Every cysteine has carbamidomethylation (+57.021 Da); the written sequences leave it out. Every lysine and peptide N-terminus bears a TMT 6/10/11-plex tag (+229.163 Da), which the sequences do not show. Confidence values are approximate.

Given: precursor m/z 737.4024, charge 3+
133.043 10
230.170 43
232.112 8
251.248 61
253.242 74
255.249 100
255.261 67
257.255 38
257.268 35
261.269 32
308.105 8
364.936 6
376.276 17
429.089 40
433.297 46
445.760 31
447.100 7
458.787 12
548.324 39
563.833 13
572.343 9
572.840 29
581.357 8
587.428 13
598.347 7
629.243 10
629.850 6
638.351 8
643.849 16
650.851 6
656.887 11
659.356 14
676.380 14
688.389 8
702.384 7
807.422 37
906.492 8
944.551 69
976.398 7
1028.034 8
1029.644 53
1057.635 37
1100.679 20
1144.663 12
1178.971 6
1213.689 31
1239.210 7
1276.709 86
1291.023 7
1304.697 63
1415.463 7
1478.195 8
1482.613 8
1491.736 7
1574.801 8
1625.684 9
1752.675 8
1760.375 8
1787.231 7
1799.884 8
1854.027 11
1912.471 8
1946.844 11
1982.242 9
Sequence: KEGGGGISCVMQDGK, probability 0.99
PTMs: only the fixed ones
Chemical formula: C84[13C]12H163N22[15N]3O29S2
Theoretical neutral mass: 2209.1804 Da
Bond coverage: 10 of 14
From protein: Oxygen-dependent coproporphyrinogen-III oxidase, mitochondrial (A0A3Q2EG19)
Position in protein: 173-187
Taxon: Cyprinodon variegatus
Order not fixed by the main ion series: E2-G6
Assigned peaks: y1 376.276; y2 433.297; y3 548.324; y4 676.380; y5 807.422; y6 906.492; b1 587.428; b6 944.551; b7 1057.635; b8 1144.663; b8(2+) 572.840; b9 1304.697; b10(2+) 702.384; y4-17 659.356; b8-18(2+) 563.833; b9-18(2+) 643.849; a7 1029.644; a9 1276.709; Imm-C(cam) 133.043; cleaved tag 230.170

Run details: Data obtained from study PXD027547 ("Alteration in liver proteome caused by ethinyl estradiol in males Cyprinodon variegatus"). Taxon: Cyprinodon variegatus. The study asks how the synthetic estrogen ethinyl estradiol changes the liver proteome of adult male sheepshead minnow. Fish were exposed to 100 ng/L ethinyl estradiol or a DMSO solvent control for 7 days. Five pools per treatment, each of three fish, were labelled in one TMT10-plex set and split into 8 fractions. Liver proteins extracted in urea/thiourea/CHAPS by sonication, acetone precipitated, trypsin digested, TMT10-plex labelled, pooled, high-pH reversed-phase fractionated into 8 fractions; nanoLC (EASY-nLC) ESI-MS/MS on LTQ Orbitrap Elite. Recorded for this sample: run type: fraction series; material: liver; sex: male; TMT mix: 5 ethinyl estradiol 100 ng/L pools and 5 solvent control (DMSO) pools; time: 7 days exposure. The protease here was trypsin. The experiment used LTQ Orbitrap Elite as its mass spectrometer.